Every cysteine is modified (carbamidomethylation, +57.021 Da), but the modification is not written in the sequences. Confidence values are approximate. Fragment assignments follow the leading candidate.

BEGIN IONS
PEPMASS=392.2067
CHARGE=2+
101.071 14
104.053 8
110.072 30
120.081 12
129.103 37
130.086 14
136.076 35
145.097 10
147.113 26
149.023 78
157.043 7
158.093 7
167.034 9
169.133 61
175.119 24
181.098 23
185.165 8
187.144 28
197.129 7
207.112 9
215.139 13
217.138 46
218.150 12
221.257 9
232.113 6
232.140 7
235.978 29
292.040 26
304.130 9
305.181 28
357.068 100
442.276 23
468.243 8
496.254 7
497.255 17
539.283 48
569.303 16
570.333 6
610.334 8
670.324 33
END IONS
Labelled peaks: imm. M = 104.053 | y1-H2O = 129.103 | y1-NH3 = 130.086 | imm. Y = 136.076 | y1 = 147.113 | a2 = 217.138 | y2 = 218.150 | y3 = 305.181 | y4 = 468.243 | y5 = 539.283 | y6 = 670.324
Possible peptides:
* IMAYSAK, probability 0.99
Mods: none
Molecular formula: C35H58N8O10S
Precursor mass error: -1.0 ppm
Backbone bonds with an ion: 6 of 6
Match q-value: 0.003
Precursor neutral mass: 782.399 Da

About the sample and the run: The protease here was trypsin. Note that the instrument was Orbitrap Fusion. Processing: isotope clusters collapsed and converted to charge 1; other peaks left as measured.